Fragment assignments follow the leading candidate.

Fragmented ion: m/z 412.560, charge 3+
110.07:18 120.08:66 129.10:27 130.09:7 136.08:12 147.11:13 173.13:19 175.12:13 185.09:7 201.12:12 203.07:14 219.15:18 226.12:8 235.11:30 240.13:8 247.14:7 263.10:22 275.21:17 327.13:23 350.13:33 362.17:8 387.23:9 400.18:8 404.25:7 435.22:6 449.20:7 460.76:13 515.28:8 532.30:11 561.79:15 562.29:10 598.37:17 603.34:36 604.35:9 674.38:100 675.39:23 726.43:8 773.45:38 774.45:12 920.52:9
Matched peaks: {"y1": 147.11, "y6": 674.38, "y8": 920.52, "y8++": 460.76, "y11++": 561.79, "b6": 562.29, "y1-H2O": 129.10, "a5": 387.23, "imm(F)": 120.08}
What it could be:
1) NGSGVFISDIVK (prob. 0.65)
Precursor neutral mass: 1234.658 Da

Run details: Sample details: run type: standard; material: synthetic tryptic peptide pool. The peptide ions were fragmented by HCD; the mass spectrometer was Orbitrap Fusion ETD. Low-resolution MS/MS; allow 0.5 m/z on fragment masses. Origin: chemical peptide synthesis.